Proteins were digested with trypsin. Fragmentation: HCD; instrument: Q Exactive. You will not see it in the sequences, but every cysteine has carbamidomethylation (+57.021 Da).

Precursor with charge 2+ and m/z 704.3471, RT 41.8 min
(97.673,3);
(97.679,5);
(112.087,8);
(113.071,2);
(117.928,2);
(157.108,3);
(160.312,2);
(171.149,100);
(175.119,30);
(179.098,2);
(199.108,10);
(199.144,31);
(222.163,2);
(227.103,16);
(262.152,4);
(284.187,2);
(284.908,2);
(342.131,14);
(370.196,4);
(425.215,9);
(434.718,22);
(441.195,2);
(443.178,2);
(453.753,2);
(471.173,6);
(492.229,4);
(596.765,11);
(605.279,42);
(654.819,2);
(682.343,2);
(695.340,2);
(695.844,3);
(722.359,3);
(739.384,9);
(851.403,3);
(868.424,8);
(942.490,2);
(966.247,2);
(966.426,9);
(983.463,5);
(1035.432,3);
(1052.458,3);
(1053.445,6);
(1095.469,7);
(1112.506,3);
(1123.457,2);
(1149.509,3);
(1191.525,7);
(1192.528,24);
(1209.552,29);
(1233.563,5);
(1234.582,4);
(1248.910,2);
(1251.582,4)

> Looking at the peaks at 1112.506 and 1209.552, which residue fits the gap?
The observed gap, 97.046, agrees with the residue mass of proline (P), 97.053.

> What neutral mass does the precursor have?
1406.680 Da, from (m/z − 1.00728) × 2.

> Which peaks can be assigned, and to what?
112.087 (Imm-R-NH3), 157.108 (y1-H2O), 171.149 (a2), 175.119 (y1), 199.108 (internal-PE-CO), 199.144 (b2), 227.103 (internal-PE), 262.152 (y2), 342.131 (internal-PED), 370.196 (y6++), 425.215 (y3), 434.718 (y7++), 441.195 (internal-VPED), 471.173 (internal-PEDE), 492.229 (y8++), 596.765 (y10-NH3++), 605.279 (y10++), 654.819 (y11++), 695.340 (p-H2O++), 695.844 (p-H2O++ M+1), 722.359 (y6-NH3), 739.384 (y6), 851.403 (y7-NH3), 868.424 (y7), 966.426 (y8-NH3), 1095.469 (y9-NH3), 1112.506 (y9), 1192.528 (y10-NH3), 1209.552 (y10), 1233.563 (b11)

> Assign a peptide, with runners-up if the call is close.
VVPEDEGTRYSR
Confidence: 0.99

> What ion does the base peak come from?
Peak at m/z 171.149, assigned a2: the first 2 residues (VV), charge 1+, minus CO.